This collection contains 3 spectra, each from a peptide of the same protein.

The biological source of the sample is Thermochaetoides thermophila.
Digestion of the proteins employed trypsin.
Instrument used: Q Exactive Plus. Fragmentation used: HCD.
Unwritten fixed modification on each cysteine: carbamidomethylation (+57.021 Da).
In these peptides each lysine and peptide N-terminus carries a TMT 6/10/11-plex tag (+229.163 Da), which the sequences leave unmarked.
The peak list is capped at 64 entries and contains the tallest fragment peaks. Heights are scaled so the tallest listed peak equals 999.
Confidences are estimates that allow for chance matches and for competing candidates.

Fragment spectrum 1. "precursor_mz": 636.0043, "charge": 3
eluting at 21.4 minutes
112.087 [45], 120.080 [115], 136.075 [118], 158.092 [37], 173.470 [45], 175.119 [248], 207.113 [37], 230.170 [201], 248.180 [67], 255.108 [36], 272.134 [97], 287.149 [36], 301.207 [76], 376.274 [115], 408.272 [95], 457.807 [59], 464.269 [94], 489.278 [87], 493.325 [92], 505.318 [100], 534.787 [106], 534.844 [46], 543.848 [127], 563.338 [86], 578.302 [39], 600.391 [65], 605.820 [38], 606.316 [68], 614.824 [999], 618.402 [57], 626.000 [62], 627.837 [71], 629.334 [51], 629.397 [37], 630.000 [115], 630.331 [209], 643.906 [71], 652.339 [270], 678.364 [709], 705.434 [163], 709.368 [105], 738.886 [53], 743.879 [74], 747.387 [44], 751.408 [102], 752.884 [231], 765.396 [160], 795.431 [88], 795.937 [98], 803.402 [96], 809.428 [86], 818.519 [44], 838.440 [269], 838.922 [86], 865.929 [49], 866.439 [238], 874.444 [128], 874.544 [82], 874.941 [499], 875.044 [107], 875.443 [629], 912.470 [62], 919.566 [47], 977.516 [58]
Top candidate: AYVDSFRSVYSINR (firm)
Assigned peaks: 614.82 -> y10++; 678.36 -> b4; 652.34 -> y5; 838.44 -> y7; 175.12 -> y1; 866.44 -> b13++; 752.88 -> b11++; 630.33 -> precursor-NH3+++; 230.17 -> tag ion; 765.40 -> b5; 136.08 -> imm. Y; 630.00 -> precursor-H2O+++; 120.08 -> imm. F; 534.79 -> b7++; 709.37 -> b10++; 751.41 -> y6; 272.13 -> y2-NH3; 803.40 -> y13++; 464.27 -> b2; 489.28 -> y4; 809.43 -> b12++; 563.34 -> b3; 301.21 -> b1; 743.88 -> b11-H2O++; 627.84 -> b9++; 606.32 -> y10-NH3++; 912.47 -> b6; 977.52 -> y8-NH3; 112.09 -> imm. R-NH3; 747.39 -> b5-H2O; 578.30 -> b8++; 605.82 -> y10-H2O++; 158.09 -> y1-NH3

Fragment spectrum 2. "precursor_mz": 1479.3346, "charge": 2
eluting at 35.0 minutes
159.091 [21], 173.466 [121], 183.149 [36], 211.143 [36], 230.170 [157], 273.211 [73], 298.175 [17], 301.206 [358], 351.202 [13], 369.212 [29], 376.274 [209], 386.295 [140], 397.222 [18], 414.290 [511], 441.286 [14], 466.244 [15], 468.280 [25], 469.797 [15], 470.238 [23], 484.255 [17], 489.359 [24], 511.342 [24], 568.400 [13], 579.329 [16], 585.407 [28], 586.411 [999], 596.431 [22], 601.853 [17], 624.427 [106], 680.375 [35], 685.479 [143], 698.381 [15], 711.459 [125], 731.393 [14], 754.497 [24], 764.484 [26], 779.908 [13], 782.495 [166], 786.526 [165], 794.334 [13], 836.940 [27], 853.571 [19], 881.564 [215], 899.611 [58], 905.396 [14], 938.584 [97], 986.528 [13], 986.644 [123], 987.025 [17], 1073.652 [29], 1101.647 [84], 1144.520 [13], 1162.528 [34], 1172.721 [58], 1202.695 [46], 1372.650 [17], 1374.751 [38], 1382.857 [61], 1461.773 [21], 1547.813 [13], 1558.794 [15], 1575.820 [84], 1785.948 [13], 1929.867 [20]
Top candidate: AIPLSAVGYTGDSNPLWSITVPLK (firm)
Assigned peaks: 586.41 -> y3; 414.29 -> b2; 301.21 -> b1; 881.56 -> b7; 376.27 -> y1; 782.50 -> b6; 786.53 -> y5; 230.17 -> tag ion; 685.48 -> y4; 386.30 -> a2; 711.46 -> b5; 986.64 -> y7; 624.43 -> b4; 938.58 -> b8; 1575.82 -> b14; 1101.65 -> b9; 273.21 -> a1; 1382.86 -> y10; 1172.72 -> y8; 899.61 -> y6; 1202.70 -> b10; 1374.75 -> b12; 183.15 -> IP-CO internal; 211.14 -> IP internal; 1073.65 -> a9; 369.21 -> PLSA internal; 764.48 -> b6-H2O; 468.28 -> PLSAV internal; 511.34 -> b3; 489.36 -> y2; 754.50 -> a6; 596.43 -> a4; 159.09 -> imm. W; 1461.77 -> b13; 853.57 -> a7; 397.22 -> PLW internal; 484.26 -> PLWS internal; 298.18 -> PLS internal; 1558.79 -> b14-NH3; 698.38 -> PLWSIT internal; 568.40 -> y3-H2O; 1547.81 -> a14; 1785.95 -> b16

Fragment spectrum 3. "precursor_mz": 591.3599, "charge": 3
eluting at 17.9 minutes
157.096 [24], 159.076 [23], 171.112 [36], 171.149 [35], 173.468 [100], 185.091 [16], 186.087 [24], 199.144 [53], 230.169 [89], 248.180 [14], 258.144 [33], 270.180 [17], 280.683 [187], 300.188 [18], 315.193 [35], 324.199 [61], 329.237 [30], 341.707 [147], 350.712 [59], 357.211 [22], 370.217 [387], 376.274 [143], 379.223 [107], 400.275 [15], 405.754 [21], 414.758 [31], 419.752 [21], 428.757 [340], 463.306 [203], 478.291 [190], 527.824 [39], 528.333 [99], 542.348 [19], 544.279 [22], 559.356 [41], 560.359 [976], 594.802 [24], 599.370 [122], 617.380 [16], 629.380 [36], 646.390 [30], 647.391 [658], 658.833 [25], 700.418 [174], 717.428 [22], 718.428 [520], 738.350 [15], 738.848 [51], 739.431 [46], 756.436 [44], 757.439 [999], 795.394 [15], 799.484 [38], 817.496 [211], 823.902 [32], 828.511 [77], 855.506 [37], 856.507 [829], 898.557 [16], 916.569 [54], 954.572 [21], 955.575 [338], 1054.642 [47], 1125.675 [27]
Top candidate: VAGAATGVVVASPSK (firm)
Assigned peaks: 757.44 -> b7; 560.36 -> y3; 856.51 -> b8; 647.39 -> y4; 718.43 -> y5; 955.58 -> b9; 817.50 -> y6; 463.31 -> y2; 280.68 -> y3++; 700.42 -> b6; 376.27 -> y1; 599.37 -> b5; 528.33 -> b4; 230.17 -> tag ion; 828.51 -> a8; 324.20 -> y4++; 350.71 -> y5-H2O++; 916.57 -> y7; 199.14 -> VV internal; 1054.64 -> b10; 739.43 -> b7-H2O; 527.82 -> y9-H2O++; 799.48 -> y6-H2O; 629.38 -> y4-H2O; 171.11 -> VA internal; 171.15 -> VV-CO internal; 315.19 -> y4-H2O++; 258.14 -> TGV internal; 329.24 -> b1; 1125.68 -> b11; 157.10 -> GV internal; 159.08 -> TG internal; 357.21 -> TGVV internal; 542.35 -> y3-H2O; 270.18 -> VVA internal; 898.56 -> y7-H2O; 185.09 -> SP internal; 400.28 -> b2

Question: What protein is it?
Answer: Glucoamylase (CTHT_0002240, G0RZA2, Chaetomium thermophilum).

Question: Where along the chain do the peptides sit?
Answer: VAGAATGVVVASPSK (95-109), AYVDSFRSVYSINR (351-364), AIPLSAVGYTGDSNPLWSITVPLK (598-621).

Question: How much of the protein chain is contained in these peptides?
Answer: 53/667 residues (8%).